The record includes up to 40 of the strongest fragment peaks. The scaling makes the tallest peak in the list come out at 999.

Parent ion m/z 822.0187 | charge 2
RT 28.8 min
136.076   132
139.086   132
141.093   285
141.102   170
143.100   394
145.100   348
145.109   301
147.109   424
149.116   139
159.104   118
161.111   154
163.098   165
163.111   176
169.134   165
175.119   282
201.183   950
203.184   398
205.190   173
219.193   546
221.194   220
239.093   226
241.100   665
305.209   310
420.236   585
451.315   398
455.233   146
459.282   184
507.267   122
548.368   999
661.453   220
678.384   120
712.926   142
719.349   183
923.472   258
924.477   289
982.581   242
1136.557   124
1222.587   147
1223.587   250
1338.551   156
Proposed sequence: [+304.2054]-PGPVLVDIPK[+304.2054] 60%
Assigned peaks: [(451.315, "y1"), (548.368, "y2"), (661.453, "y3"), (459.282, "b2"), (982.581, "b7"), (305.209, "tag ion")]

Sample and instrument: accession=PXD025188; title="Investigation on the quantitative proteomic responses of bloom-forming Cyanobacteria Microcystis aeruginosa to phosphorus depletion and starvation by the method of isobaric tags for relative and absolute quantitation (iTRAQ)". The sample was obtained from Microcystis aeruginosa. The study asks how phosphorus limitation changes the proteome of the bloom-forming cyanobacterium Microcystis aeruginosa FACHB-905 and its microcystin production. Cultures were grown for 7 days at 5.4, 0.054 or 0 mg/L phosphorus, and biological replicates were combined in one 8-plex iTRAQ experiment. The runs are the 15 SCX fractions of that single labelled mixture. Sample details: strain: FACHB-905; material: cells; medium: BG-11 with varied phosphorus; time: 7 days; mixed conditions: phosphorus 5.4 mg/L (2 replicates), 0.054 mg/L (3 replicates), 0 mg/L (3 replicates); fraction: SCX fraction 5. Proteolytic enzyme: trypsin. Recorded with HCD fragmentation (instrument: Q Exactive HF).